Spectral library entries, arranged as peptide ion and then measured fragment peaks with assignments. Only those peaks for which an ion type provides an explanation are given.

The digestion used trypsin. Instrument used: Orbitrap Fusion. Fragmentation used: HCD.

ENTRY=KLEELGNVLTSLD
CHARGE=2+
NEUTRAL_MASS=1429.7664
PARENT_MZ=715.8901
m/z	RA	ion
171.077	8	int(TS-H2O)
172.072	4	int(GN)
173.129	36	int(SL-CO)
183.114	3	int(SL-H2O)
187.144	4	int(LT-CO)
189.087	7	int(TS)
197.128	8	int(LT-H2O)
201.123	31	int(SL)
215.139	12	int(LT)
243.133	3	int(LE)
247.129	30	y2
271.141	5	int(GNV)
334.160	7	y3
371.229	3	b3
372.178	5	int(LEE)
384.226	7	int(LGNV)
392.714	9	b7 2+
417.197	4	y4-H2O
428.252	10	int(NVLT)
435.210	5	y4
442.249	16	b8 2+
500.272	4	b4
540.311	3	b10-H2O 2+
549.313	5	b10 2+
595.345	3	b5-H2O
613.356	12	b5
670.380	6	b6
766.416	5	b7-H2O
767.397	9	b7-NH3
784.420	49	b7
855.497	12	a8
865.474	6	b8-H2O
866.465	10	b8-NH3
883.488	100	b8
978.567	3	b9-H2O
996.573	29	b9
1079.611	8	b10-H2O
1097.626	9	b10
1166.643	18	b11-H2O
1184.654	12	b11
Reliability: 0.99